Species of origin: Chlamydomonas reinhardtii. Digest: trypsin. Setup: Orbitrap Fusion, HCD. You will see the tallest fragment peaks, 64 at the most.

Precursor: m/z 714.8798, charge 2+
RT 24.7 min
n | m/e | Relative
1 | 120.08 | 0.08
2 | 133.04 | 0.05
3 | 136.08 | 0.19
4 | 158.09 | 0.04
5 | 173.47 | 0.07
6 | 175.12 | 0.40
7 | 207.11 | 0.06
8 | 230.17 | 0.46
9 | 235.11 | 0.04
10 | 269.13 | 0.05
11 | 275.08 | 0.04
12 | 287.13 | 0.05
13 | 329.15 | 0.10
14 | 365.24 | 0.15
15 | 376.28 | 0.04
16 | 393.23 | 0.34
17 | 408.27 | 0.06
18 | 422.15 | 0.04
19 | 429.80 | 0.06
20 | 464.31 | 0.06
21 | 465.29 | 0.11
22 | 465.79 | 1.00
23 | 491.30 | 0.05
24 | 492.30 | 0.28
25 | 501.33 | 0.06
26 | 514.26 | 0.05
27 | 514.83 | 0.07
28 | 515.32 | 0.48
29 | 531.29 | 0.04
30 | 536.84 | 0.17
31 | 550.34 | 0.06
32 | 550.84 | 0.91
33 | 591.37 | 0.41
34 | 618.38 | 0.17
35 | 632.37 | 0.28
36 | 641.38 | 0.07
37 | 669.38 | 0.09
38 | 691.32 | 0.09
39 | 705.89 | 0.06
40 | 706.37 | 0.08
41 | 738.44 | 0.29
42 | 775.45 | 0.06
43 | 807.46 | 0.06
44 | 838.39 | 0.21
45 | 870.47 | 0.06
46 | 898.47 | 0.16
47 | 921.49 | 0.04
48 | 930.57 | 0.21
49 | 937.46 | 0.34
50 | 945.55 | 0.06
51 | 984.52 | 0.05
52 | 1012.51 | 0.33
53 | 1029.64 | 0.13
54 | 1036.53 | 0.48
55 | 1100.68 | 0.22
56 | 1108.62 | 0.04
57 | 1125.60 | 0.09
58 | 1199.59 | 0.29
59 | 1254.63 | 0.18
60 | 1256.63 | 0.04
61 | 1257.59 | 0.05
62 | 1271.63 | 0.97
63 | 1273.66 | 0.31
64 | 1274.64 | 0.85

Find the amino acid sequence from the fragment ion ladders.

For precursor m/z 714.8798 and charge 2+: neutral mass 1427.745 Da.

Take water plus a proton (19.018) as the start and read the y series from the C-terminus:
y1 175.12: +156.10 = R
y(n) 531.29: +356.17 = a gap of unknown composition
y(n) 691.32: +160.03 = C(+57.02)
y(n) 838.39: +147.07 = F
y(n) 937.46: +99.07 = V
y(n) 1036.53: +99.07 = V
What remains between the final y ion and the whole peptide (MH+)? 392.22 = Y with the terminal +229.16

The b series goes from the N-terminus, and its starting value is a proton (1.007):
b1 393.23: +392.22 = Y with the terminal +229.16
b2 492.30: +99.07 = V
b3 591.37: +99.07 = V
b4 738.44: +147.07 = F
b5 898.47: +160.03 = C(+57.02)
b6 1012.51: +114.04 = N
b7 1125.60: +113.09 = L/I
b8 1254.63: +129.03 = E
The gap from the last b ion to the whole peptide (MH+, less water) is 156.11, which corresponds to R

(+229.16)-YVVFC(+57.02)NIER is the matched peptide, and its calculated mass is 1427.743 Da. These steps cannot tell L from I.

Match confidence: 99%
Interpreted peaks:
175.12	y1
531.29	y4
691.32	y5
838.39	y6
937.46	y7
1036.53	y8
393.23	b1
492.30	b2
591.37	b3
738.44	b4
898.47	b5
1012.51	b6
1125.60	b7
1254.63	b8
158.09	y1-17
287.13	y2-17
514.26	y4-17
365.24	a1
464.31	a2
870.47	a5
984.52	a6
422.15	internal FC(+57.02)N
120.08	imm F
133.04	imm C(cam)
136.08	imm Y
230.17	cleaved tag